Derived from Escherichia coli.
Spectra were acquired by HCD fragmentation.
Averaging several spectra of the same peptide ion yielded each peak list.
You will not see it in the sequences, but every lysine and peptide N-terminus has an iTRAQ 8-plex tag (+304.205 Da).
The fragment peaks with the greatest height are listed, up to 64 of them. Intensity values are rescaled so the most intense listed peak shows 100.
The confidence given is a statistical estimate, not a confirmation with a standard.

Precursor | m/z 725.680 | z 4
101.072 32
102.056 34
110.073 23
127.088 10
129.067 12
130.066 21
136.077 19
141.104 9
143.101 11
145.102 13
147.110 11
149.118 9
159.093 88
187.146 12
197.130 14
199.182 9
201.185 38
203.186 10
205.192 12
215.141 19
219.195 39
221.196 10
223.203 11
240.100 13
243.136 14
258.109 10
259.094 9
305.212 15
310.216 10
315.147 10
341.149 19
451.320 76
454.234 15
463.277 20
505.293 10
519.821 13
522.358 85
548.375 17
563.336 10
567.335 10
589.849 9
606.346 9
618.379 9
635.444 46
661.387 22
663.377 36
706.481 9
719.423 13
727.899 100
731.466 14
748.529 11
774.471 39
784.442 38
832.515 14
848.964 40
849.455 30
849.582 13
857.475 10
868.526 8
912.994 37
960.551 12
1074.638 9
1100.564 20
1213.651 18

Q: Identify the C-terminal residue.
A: Lysine [K].

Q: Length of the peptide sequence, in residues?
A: 21 residues long.

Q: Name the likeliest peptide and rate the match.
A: AEILHGISAEELEQLITLIAK (secure)

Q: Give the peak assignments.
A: 101.072 = immonium Q | 102.056 = immonium E | 110.073 = immonium H | 187.146 = int. IT-CO | 197.130 = int. IT-H2O | 215.141 = int. IT | 240.100 = int. EQ-H2O | 243.136 = int. EI | 258.109 = int. EQ | 259.094 = int. EE | 305.212 = whole tag | 451.320 = y1 | 463.277 = b6^2 | 505.293 = b2 | 519.821 = b7^2 | 522.358 = y2 | 563.336 = b8^2 | 589.849 = b9-H2O^2 | 618.379 = b3 | 635.444 = y3 | 663.377 = b10^2 | 727.899 = b11^2 | 731.466 = b4 | 748.529 = y4 | 784.442 = b12^2 | 848.964 = b13^2 | 849.455 = b13^2 M+1 | 849.582 = y5 | 868.526 = b5 | 912.994 = b14^2

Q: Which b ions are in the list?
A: b2, b3, b4, b5, b6, b7, b8, b10, b11, b12, b13 and b14.

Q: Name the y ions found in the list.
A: y1, y2, y3, y4 and y5.